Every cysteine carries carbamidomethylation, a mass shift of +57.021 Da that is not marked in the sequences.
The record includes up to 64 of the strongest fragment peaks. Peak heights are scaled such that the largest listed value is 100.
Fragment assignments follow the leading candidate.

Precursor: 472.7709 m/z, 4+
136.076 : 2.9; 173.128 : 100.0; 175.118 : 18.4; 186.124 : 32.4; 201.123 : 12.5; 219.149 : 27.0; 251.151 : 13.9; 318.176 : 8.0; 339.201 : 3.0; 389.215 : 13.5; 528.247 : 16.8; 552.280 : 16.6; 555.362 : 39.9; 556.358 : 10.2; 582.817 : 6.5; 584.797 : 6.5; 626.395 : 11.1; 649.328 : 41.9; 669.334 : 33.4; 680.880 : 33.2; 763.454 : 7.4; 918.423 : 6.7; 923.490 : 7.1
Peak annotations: 173.13 (a_2), 175.12 (y_1), 186.12 (internal GK), 201.12 (b_2), 339.20 (internal PVAA), 555.36 (y_5), 582.82 (y_11++), 626.40 (y_6), 680.88 (y_13++), 763.45 (y_7), 923.49 (y_8)
Best hit: SIAAGKPVAAVCHAPAVLR
How sure: 0.90
Precursor error: +1.7 ppm | Bonds covered: 8 of 18 | Protein's organism: Pseudomonas putida | Order taken from the database: S1-I2, A3-K6, P7-V8, A9-V11, P15-L18

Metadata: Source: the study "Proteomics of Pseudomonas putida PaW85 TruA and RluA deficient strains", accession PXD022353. The sample originates from Pseudomonas putida KT2440. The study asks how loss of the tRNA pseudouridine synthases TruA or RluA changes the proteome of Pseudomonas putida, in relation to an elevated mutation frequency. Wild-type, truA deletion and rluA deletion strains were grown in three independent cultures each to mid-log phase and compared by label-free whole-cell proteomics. Recorded for this sample: strain: PaW85 (KT2440 isogenic); material: whole cells; genotype: wild type; medium: M9 glucose + casamino acids; time: mid-log phase. The digesting enzyme was trypsin. The peptides were measured on LTQ Orbitrap XL.